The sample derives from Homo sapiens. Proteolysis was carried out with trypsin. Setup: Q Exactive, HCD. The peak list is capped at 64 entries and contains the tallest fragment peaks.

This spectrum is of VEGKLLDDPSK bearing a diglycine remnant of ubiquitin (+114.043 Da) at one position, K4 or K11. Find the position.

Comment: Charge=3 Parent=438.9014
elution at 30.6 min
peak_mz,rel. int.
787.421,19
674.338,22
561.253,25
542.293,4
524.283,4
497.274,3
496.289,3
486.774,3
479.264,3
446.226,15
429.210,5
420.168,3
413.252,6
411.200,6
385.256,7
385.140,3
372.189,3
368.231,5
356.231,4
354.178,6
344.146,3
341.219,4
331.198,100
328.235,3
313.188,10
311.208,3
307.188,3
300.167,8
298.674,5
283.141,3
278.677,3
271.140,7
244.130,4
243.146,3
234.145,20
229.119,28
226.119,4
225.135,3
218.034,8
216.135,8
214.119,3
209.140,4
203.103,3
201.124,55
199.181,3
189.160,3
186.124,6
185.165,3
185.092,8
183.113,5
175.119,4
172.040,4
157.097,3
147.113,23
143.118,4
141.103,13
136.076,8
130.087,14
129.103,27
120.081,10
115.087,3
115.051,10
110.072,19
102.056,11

There is a fit between y1 at 147.113, y3 at 331.198 and y5 at 561.253 and K4, and none between y1 at 147.113, y3 at 331.198 and y5 at 561.253 and K11. The peptide is VEGK[+114.0429]LLDDPSK; the site is K4.

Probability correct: 0.99
Peak identities: 102.06 (Imm-E) | 129.10 (y1-H2O) | 130.09 (y1-NH3) | 147.11 (y1) | 157.10 (y3-H2O^2) | 185.09 (internal PS) | 201.12 (a2) | 216.14 (y2-H2O) | 229.12 (b2) | 234.15 (y2) | 300.17 (internal GK[+114.0429]) | 313.19 (y3-H2O) | 328.24 (internal K[+114.0429]L-CO) | 331.20 (y3) | 344.15 (internal LDD) | 356.23 (internal K[+114.0429]L) | 411.20 (internal EGK[+114.0429]-H2O) | 413.25 (internal GK[+114.0429]L) | 429.21 (internal EGK[+114.0429]) | 446.23 (y4) | 542.29 (internal EGK[+114.0429]L) | 561.25 (y5) | 674.34 (y6) | 787.42 (y7)